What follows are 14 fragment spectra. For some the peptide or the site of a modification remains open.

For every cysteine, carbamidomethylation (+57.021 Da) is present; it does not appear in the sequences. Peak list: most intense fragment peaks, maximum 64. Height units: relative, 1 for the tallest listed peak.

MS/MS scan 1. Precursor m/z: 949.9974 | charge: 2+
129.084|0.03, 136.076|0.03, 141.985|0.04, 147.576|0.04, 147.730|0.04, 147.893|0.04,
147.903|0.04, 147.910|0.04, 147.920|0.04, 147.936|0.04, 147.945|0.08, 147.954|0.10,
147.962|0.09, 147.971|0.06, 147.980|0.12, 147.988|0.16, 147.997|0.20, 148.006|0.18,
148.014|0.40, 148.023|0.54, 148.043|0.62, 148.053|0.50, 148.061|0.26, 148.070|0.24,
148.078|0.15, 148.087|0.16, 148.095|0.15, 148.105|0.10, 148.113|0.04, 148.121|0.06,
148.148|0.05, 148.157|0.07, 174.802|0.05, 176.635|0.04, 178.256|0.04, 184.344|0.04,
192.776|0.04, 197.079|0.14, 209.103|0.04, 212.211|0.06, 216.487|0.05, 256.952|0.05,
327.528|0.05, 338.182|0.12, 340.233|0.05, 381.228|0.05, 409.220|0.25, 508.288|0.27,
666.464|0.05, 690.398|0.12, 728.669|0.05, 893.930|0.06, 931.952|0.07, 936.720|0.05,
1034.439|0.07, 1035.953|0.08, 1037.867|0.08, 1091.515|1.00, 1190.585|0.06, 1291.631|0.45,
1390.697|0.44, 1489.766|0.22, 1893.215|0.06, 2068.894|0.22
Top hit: no confident match

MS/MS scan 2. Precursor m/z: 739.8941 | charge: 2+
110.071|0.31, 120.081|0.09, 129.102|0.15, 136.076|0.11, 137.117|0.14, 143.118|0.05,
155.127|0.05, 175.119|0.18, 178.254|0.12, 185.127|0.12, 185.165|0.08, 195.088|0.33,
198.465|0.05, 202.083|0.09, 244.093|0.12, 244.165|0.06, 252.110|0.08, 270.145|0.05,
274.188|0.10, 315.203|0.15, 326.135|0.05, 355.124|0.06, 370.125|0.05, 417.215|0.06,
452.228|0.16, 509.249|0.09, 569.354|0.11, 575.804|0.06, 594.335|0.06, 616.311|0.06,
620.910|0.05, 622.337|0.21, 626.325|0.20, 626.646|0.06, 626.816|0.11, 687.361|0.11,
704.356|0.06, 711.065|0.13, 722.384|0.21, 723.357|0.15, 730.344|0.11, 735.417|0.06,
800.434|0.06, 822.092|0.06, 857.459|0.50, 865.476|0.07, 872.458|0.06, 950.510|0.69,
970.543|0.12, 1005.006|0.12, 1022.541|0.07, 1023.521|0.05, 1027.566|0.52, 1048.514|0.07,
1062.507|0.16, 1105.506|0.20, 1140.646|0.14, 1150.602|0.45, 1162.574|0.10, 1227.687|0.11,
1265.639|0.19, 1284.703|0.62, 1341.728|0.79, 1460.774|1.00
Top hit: HGGSLGLGLAAMGTAR[Label:13C(6)15N(4)] (99%)
Calculated mass: 1477.7699 Da
Precursor error: +2.5 ppm
Protein's organism: Homo sapiens
Peak assignments:
y1 185.13
y6 616.31
y7 687.36
y8 800.43
y9 857.46
y10 970.54
y11 1027.57
y12 1140.65
y13 1227.69
y14 1284.70
y15 1341.73
b2 195.09
b3 252.11
b5 452.23
b6 509.25
b7 622.34
a7 594.34
int GGS 202.08
Imm-H 110.07

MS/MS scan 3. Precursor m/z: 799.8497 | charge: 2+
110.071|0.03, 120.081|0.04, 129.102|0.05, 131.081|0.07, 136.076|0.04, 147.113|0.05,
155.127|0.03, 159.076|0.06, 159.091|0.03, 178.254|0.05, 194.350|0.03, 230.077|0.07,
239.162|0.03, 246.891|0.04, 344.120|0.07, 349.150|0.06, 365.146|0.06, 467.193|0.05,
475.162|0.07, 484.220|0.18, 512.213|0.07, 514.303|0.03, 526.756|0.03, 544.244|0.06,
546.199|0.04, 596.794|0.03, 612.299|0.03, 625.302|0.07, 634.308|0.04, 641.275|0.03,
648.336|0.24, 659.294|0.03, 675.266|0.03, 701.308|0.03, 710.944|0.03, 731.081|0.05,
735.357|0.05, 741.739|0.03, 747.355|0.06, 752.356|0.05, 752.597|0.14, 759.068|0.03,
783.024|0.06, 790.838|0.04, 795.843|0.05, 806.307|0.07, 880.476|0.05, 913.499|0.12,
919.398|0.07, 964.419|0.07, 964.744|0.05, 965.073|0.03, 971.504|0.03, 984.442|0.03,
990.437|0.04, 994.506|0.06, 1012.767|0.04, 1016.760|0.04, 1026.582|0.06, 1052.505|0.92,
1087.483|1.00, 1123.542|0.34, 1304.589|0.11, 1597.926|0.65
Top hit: FSGGYPALMDCMNK[Label:13C(6)15N(2)] (99%)
Calculated mass: 1597.6819 Da
Precursor error: +1.9 ppm
Protein's organism: Homo sapiens
Peak assignments:
y1 155.13
y5 675.27
y6 806.31
y7 919.40
y8 990.44
y9 1087.48
y9²⁺ 544.24
b4 349.15
b5 512.21
a5 484.22
p-H2O²⁺ 790.84
int SGGY 365.15
Imm-F 120.08
Imm-Y 136.08

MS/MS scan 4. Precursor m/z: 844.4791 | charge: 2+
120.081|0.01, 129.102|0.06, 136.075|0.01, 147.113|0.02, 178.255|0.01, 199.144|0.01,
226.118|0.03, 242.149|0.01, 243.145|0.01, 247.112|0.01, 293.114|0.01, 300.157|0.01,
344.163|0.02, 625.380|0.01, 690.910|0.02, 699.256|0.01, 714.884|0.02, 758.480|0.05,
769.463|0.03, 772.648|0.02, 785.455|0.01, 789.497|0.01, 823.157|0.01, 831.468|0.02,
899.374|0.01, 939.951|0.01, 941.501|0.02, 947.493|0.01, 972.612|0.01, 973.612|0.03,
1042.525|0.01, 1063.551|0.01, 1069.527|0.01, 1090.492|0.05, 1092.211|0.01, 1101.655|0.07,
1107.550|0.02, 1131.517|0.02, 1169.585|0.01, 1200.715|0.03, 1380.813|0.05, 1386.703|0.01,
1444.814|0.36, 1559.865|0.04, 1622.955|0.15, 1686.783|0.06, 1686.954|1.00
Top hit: KNPM[Oxidation]VETLGTVLQLK at M+1 (85%); anything else (15%)
Calculated mass: 1685.9386 Da
Protein's organism: Homo sapiens
Peak assignments:
y1 147.11
y7 758.48
y9 972.61
y10 1101.66
y11 1200.72
y13 1444.81
b2 243.15
y1-H2O 129.10
y13-CH4SO 1380.81
b2-NH3 226.12
b11-NH3 1169.59
p 1686.95
int PM[Oxidation]V 344.16
y9 M+1 973.61

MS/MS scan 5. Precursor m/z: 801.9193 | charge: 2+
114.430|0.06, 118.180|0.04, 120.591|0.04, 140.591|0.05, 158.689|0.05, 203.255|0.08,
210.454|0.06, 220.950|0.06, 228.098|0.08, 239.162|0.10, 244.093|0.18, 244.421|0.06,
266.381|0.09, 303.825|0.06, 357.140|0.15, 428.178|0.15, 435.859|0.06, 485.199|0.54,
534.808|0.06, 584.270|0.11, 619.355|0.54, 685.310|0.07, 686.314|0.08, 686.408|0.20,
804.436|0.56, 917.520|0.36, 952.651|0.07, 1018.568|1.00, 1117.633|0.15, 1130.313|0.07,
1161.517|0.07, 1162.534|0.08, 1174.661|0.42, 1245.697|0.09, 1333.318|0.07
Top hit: none found

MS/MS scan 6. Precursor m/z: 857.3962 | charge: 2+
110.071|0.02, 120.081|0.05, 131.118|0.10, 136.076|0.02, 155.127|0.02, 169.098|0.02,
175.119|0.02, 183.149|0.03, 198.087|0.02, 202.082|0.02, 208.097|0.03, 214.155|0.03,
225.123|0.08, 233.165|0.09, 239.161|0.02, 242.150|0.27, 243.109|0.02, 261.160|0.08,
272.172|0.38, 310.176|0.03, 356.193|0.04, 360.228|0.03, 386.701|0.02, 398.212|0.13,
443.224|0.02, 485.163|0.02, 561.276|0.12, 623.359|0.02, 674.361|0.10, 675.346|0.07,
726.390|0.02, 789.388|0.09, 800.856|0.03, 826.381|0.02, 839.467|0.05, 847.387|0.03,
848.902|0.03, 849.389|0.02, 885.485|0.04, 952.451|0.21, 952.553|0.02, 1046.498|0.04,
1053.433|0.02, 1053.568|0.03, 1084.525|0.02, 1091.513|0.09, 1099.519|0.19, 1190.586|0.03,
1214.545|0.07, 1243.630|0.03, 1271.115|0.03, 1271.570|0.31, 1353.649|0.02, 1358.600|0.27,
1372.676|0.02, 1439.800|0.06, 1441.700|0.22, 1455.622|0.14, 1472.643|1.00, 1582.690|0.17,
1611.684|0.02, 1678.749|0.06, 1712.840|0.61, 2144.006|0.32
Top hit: IQNSGDFYDLYGGEK[Label:13C(6)15N(2)] (99%)
Calculated mass: 1712.7773 Da
Precursor error: +0.3 ppm
Protein's organism: Homo sapiens
Peak assignments:
y1 155.13
y4 398.21
y5 561.28
y6 674.36
y7 789.39
y8 952.45
y9 1099.52
y10 1214.55
y11 1271.57
y12 1358.60
y13 1472.64
y14²⁺ 800.86
b2 242.15
b3 356.19
b4 443.22
y13-NH3 1455.62
y14-H2O 1582.69
b2-NH3 225.12
a2 214.16
int NS 202.08
int QN 243.11
Imm-F 120.08
Imm-Y 136.08

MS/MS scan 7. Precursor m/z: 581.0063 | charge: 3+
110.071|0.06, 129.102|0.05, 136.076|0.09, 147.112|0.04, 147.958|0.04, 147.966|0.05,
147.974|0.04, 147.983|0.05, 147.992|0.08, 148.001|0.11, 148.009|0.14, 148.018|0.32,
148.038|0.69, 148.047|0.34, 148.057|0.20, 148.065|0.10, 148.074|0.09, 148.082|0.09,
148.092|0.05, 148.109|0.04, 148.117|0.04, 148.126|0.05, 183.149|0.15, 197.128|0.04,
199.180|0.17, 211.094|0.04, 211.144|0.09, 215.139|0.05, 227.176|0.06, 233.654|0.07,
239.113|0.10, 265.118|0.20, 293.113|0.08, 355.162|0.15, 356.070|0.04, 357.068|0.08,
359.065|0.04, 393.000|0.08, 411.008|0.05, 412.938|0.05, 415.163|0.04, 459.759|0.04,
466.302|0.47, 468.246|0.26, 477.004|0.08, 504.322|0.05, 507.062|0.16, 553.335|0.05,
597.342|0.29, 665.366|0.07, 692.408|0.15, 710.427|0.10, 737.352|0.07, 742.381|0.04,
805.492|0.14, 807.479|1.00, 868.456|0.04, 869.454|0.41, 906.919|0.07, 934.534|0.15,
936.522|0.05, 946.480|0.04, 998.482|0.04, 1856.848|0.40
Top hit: LK[Label:13C(6)15N(2)]EAELLEPLMPAIR[Label:13C(6)15N(4)] (90%)
Calculated mass: 1739.9974 Da
Precursor error: -0.2 ppm
Protein's organism: Homo sapiens
Peak assignments:
y4 466.30
y4²⁺ 233.65
y5 597.34
y6 710.43
y7 807.48
y8 936.52
b6 692.41
b7 805.49
b8 934.53
y8-H2O²⁺ 459.76

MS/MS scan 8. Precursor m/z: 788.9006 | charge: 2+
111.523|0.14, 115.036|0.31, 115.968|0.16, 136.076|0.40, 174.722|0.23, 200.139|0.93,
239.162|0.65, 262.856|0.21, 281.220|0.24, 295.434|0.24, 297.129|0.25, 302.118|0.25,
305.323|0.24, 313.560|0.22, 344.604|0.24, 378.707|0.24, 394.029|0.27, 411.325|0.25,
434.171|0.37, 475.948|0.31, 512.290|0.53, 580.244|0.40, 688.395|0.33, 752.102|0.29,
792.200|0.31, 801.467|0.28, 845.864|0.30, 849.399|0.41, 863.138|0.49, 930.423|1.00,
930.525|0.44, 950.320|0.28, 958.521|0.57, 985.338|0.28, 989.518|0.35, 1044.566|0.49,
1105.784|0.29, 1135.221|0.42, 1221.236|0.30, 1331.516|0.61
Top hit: TAM[Oxidation]NVNEIFMAIAK[Label:13C(6)15N(2)] (85%); anything else (15%)
Calculated mass: 1575.7880 Da
Precursor error: -0.9 ppm
Protein's organism: Homo sapiens
Peak assignments:
y6 688.40
y8 930.53
y9 1044.57
b4 434.17
b3-H2O 302.12

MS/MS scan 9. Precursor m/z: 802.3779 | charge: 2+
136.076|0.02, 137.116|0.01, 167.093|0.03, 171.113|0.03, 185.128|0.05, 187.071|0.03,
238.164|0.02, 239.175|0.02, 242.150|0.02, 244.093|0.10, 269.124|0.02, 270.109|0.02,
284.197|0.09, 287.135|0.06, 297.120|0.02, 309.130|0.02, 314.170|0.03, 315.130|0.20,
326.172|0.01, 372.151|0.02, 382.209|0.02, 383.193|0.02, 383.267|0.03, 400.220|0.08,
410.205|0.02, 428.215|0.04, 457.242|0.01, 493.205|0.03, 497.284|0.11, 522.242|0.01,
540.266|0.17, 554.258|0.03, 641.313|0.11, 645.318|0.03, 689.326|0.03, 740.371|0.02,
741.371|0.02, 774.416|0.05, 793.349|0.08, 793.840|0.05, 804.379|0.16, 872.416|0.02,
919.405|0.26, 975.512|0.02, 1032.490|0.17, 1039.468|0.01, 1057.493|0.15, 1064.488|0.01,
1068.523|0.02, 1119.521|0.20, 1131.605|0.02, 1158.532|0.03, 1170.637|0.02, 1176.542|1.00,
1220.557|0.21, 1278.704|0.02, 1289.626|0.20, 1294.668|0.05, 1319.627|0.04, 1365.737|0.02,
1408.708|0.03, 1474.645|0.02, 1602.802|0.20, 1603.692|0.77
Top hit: GEGAIGSLDYTPEER[Label:13C(6)15N(4)] (99%)
Calculated mass: 1602.7401 Da
Precursor error: +0.7 ppm
Protein's organism: Homo sapiens
Peak assignments:
y1 185.13
y2 314.17
y4 540.27
y5 641.31
y6 804.38
y7 919.41
y8 1032.49
y9 1119.52
y10 1176.54
y11 1289.63
y11²⁺ 645.32
b2 187.07
b3 244.09
b4 315.13
b5 428.22
b11 1064.49
y10-H2O 1158.53
b4-H2O 297.12
b5-H2O 410.21
b7-H2O 554.26
a4 287.14
a5 400.22
int IG 171.11
int GAI 242.15
Imm-Y 136.08

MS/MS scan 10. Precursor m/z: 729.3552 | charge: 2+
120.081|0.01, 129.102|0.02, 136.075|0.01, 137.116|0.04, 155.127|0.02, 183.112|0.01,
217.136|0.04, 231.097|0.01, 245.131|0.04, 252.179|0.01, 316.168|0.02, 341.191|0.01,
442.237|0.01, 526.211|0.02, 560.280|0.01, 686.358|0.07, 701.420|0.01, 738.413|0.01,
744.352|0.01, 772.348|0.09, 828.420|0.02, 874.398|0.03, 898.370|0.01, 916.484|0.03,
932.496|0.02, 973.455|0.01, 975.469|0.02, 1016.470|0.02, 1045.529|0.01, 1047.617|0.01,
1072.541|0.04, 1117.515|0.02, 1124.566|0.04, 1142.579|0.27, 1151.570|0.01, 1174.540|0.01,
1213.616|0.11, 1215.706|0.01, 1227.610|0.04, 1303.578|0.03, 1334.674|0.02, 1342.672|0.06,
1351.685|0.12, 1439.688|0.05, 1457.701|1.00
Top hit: DR[Label:13C(6)15N(4)]EDFVPFTGEK[Label:13C(6)15N(2)] (99%)
Calculated mass: 1456.6953 Da
Precursor error: +0.4 ppm
Protein's organism: Homo sapiens
Peak assignments:
y1 155.13
y3 341.19
y4 442.24
y6 686.36
y8 932.50
y11 1342.67
b4 526.21
b6 772.35
b8 1016.47
b9 1117.52
b10 1174.54
b11 1303.58
y1-H2O 137.12
a6 744.35
p 1457.70
Imm-F 120.08

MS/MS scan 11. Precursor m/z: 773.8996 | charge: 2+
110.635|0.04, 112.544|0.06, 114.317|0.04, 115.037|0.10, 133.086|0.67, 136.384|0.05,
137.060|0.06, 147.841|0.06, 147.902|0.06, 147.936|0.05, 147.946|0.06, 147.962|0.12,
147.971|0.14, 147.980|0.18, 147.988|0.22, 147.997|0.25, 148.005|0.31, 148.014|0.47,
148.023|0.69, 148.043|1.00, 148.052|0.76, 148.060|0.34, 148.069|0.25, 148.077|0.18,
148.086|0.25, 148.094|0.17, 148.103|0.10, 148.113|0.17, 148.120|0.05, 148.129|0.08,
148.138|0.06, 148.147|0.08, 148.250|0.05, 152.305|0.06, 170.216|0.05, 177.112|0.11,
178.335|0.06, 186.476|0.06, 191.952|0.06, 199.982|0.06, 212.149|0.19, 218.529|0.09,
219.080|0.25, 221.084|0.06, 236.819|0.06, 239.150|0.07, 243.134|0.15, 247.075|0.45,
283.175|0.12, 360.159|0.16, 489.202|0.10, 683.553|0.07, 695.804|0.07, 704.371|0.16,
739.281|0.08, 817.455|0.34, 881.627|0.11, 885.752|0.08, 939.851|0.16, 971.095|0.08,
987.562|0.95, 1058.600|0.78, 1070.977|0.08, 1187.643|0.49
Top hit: DMLEAGILDTYLGK[Label:13C(6)15N(2)] (99%)
Calculated mass: 1545.7840 Da
Precursor error: +0.4 ppm
Protein's organism: Homo sapiens
Peak assignments:
y2 212.15
y6 704.37
y7 817.46
y9 987.56
y10 1058.60
y11 1187.64
b2 247.08
b3 360.16
b4 489.20
a2 219.08

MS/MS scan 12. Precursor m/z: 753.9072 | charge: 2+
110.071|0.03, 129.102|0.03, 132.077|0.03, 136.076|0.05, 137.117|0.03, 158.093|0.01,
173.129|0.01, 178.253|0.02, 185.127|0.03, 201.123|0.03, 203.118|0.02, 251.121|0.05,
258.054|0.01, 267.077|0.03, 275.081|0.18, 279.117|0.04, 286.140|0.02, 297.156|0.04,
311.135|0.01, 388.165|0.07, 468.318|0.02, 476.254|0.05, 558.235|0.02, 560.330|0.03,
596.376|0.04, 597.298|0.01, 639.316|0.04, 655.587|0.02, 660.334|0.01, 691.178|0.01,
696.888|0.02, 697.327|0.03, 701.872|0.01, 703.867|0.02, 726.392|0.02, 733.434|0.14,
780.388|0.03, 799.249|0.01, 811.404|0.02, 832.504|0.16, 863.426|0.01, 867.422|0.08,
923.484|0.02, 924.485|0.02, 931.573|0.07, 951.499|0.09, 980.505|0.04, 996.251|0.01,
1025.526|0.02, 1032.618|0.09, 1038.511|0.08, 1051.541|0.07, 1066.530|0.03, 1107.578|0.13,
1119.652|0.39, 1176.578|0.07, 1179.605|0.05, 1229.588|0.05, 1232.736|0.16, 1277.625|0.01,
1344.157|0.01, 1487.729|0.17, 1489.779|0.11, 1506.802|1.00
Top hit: NCISTVVHQGLIR[Label:13C(6)15N(4)] (99%)
Calculated mass: 1505.8012 Da
Precursor error: -0.9 ppm
Protein's organism: Homo sapiens
Peak assignments:
y1 185.13
y4 468.32
y5 596.38
y6 733.43
y7 832.50
y8 931.57
y9 1032.62
y10 1119.65
y10²⁺ 560.33
y11 1232.74
y12²⁺ 696.89
b2 275.08
b3 388.17
b2-NH3 258.05
b5-H2O 558.24
p 1506.80
Imm-H 110.07

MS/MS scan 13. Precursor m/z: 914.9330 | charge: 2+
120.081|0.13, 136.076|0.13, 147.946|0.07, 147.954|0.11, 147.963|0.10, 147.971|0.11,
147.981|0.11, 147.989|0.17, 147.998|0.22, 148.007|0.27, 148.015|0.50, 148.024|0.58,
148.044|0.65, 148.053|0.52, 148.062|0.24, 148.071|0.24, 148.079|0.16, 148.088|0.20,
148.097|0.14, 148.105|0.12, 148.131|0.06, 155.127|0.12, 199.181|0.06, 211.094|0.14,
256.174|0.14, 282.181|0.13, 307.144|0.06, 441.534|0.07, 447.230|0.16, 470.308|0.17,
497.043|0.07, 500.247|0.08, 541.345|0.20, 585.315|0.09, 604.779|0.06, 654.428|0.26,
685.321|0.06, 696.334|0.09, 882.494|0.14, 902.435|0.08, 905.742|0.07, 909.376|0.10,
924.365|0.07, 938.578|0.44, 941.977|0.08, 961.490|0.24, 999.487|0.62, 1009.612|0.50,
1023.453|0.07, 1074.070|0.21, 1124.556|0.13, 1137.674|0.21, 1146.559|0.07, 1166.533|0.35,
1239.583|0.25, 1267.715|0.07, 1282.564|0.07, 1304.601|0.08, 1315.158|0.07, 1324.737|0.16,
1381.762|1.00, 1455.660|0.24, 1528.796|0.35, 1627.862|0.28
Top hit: LLM[Oxidation]SEDYFTQAMEVK[Label:13C(6)15N(2)] (80%); anything else (20%)
Peak assignments:
y1 155.13
y5 585.32
y8 961.49
y9 1124.56
y10 1239.58
y12 1455.66
a2 199.18
Imm-F 120.08
Imm-Y 136.08

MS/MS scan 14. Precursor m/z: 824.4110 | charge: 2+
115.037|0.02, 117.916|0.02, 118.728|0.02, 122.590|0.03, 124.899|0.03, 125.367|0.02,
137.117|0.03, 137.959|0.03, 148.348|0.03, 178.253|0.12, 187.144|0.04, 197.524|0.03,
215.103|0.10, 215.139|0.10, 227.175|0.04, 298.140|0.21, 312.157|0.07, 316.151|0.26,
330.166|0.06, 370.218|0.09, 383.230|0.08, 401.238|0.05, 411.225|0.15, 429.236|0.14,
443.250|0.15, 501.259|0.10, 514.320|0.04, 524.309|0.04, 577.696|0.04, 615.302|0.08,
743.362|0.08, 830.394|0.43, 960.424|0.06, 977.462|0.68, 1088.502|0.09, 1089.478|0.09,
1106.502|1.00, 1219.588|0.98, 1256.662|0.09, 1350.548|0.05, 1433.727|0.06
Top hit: VDTILEFSQNMNTK[Label:13C(6)15N(2)] (99%)
Calculated mass: 1646.8065 Da
Precursor error: +0.6 ppm
Protein's organism: Homo sapiens
Peak assignments:
y3 370.22
y4 501.26
y5 615.30
y6 743.36
y7 830.39
y8 977.46
y9 1106.50
y10 1219.59
y12 1433.73
b2 215.10
b3 316.15
b4 429.24
y1-H2O 137.12
y9-H2O 1088.50
y9-NH3 1089.48
b3-H2O 298.14
b4-H2O 411.23
b5-H2O 524.31
a4 401.24
int TI-CO 187.14
int TI 215.14
int IL 227.18
int DTI-H2O 312.16
int DTI 330.17
int DTIL 443.25

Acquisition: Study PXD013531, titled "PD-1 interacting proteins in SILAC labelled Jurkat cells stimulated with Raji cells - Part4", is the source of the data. Species sampled: Homo sapiens. The study identifies proteins that interact with PD-1 in Jurkat T cells expressing Twin-Strep-tagged PD-1 after contact with SILAC heavy-labelled Raji B cells, expressing or lacking PD-L1, that present the superantigen SEE. Cells were analysed before stimulation and after 2 min of stimulation, in three independent replicates. The peptides result from digestion with trypsin. Instrument of acquisition: Orbitrap Fusion Lumos. Peaks come from MaxQuant's processed lists, in which most multiply charged fragments are given as 1+.